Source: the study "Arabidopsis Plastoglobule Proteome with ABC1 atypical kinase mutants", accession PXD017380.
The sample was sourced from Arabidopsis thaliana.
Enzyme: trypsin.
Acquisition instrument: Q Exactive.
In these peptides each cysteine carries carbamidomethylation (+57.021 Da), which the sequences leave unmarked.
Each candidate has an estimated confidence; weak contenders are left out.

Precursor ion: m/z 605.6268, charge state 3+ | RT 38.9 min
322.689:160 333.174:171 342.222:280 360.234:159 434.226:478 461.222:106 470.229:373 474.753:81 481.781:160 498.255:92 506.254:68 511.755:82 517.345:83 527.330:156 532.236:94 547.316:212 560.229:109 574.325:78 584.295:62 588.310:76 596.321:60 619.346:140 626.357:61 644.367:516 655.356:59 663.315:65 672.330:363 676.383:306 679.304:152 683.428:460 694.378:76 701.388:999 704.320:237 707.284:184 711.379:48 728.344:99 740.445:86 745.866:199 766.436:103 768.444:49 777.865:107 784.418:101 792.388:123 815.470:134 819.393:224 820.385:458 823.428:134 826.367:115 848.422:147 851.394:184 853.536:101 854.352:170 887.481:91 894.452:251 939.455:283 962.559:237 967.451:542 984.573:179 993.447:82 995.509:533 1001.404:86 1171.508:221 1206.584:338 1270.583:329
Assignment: IFFHGW[+31.9898]FM[+15.9949]GPLTEGK (confidence 90%)
Modified residues: dioxidation on W6 and oxidation on M8
Formula: C87H119N19O22S
Theoretical neutral mass: 1813.8498 Da
Share of listed intensity explained: 57%
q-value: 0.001
Residues whose order the peaks leave open: G5-W6, E13-K15
Fragment annotation: 322.689 is y6++, 333.174 is y3, 434.226 is y4, 498.255 is y9++, 547.316 is y5, 560.229 is internal FHGW[+31.9898], 584.295 is b5-H2O, 626.357 is y6-H2O, 644.367 is y6, 672.330 is y12-CH4SO++, 701.388 is y7, 704.320 is y12++, 745.866 is y13-CH4SO++, 777.865 is y13++, 792.388 is a6, 819.393 is y14-CH4SO++, 820.385 is b6, 848.422 is y8, 851.394 is y14++, 939.455 is a7, 967.451 is b7, 995.509 is y9, 1171.508 is b9, 1206.584 is y11-CH4SO, 1270.583 is y11